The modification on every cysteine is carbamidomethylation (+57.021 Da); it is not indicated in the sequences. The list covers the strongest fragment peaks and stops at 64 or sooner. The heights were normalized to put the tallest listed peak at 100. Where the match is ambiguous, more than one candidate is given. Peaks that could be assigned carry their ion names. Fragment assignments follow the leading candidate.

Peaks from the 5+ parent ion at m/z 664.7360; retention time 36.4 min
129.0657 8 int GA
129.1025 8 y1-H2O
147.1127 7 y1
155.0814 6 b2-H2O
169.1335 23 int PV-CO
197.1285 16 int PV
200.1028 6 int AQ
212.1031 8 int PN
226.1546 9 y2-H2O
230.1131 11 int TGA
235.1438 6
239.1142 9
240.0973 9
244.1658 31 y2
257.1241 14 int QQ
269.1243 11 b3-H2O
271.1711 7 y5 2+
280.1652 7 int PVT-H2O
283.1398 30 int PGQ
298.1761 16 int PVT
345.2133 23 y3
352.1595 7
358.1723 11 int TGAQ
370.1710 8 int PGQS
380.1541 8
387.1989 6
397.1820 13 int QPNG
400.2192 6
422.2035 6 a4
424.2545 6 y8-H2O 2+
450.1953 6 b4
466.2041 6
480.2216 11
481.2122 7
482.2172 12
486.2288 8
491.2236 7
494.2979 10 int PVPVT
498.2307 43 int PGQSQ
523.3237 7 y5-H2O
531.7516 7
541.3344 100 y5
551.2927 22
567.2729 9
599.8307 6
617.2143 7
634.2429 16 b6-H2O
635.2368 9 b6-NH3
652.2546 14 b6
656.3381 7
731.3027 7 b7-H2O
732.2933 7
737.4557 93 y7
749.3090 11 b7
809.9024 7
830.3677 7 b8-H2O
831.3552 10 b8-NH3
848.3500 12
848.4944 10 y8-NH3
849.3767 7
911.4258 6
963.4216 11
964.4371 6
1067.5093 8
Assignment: ATNYDSPVPGQSQPNGQSVAVTGAQQPVPVTPK [fairly confident]
Mods: none | Molecular formula: C143H227N41O50 | Theoretical neutral mass: 3318.6480 Da | Error: -1.3 ppm | Explained intensity: 74% | Protein: Transcription factor E2F8 (E2F8, A0AVK6) | Residues: 782-814 | Protein's organism: Homo sapiens | Order not fixed by the main ion series: A1-Y4, D5-S6, V8-Q26, P27-V28, P29-V30

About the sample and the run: Taxon: Homo sapiens. The proteins had been digested by trypsin. Fragmentation by HCD.